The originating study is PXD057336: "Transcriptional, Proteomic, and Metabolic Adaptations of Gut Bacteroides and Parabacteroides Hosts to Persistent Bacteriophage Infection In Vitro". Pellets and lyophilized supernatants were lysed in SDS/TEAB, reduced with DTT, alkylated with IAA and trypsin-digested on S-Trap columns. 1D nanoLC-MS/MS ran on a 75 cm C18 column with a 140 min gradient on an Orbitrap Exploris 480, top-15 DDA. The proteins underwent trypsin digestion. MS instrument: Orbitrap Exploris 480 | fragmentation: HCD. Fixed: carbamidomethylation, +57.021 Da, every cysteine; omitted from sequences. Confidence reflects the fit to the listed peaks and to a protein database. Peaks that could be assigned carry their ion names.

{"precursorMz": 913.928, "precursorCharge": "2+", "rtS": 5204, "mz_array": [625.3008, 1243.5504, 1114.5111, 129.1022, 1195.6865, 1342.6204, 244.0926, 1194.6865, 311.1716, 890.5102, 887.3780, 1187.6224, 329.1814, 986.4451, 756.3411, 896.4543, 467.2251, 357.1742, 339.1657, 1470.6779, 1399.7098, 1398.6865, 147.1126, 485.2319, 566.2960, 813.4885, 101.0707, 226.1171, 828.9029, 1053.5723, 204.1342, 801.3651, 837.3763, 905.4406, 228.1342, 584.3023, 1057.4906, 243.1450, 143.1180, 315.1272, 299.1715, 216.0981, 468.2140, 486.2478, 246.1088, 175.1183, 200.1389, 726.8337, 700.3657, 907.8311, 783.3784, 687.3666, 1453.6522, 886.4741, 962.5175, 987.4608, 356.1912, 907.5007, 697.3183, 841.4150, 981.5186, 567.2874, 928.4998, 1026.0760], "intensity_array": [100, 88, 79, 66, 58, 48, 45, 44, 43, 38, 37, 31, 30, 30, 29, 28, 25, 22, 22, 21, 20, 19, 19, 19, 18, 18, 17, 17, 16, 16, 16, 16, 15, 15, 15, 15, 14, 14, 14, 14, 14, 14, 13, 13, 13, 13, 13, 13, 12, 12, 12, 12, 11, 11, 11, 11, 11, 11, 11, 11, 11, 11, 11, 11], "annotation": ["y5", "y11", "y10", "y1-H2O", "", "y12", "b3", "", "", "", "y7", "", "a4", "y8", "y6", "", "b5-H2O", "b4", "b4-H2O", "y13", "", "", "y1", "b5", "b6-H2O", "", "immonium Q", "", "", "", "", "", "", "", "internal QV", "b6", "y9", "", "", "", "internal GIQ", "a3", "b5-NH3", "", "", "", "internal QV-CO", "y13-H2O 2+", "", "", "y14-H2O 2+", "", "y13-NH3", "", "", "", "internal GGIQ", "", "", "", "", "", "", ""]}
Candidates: {"EGGIQVEGAVMMPSYMK": "very high"}
Formula: C78H127N19O25S3 | Calculated mass: 1825.8413 Da | Intensity explained: 57% | Protein match: Trigger factor (tig, A0A414ZV32)